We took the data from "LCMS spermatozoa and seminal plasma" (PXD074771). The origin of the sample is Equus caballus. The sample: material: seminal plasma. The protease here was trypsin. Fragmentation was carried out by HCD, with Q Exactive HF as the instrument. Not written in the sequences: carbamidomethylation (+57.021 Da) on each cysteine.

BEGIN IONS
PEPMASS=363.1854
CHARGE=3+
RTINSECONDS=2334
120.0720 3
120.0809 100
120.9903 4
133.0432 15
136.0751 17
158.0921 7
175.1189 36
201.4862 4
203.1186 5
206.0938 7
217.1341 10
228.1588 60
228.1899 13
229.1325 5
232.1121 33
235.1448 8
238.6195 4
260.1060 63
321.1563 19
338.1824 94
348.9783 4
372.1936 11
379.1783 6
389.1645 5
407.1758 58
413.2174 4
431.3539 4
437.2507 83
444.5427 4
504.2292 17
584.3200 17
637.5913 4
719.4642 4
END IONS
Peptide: CVFPFVYR
Match confidence: 99%
Not ruled out: none close
Chemical formula: C53H74N12O11S
Calculated mass: 1086.5321 Da
Matched intensity: 78%
Bonds covered: 6 of 7
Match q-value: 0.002
Observed mass: 1086.534 Da
Residues whose order the peaks leave open: C1-V2
Ion assignments: {"imm. F": 120.0809, "a1": 133.0432, "imm. Y": 136.0751, "y1-NH3": 158.0921, "y1": 175.1189, "a2": 232.1121, "b2": 260.1060, "y2-NH3": 321.1563, "y2": 338.1824, "a3": 379.1783, "b3-H2O": 389.1645, "b3": 407.1758, "y3": 437.2507, "b4": 504.2292, "y4": 584.3200}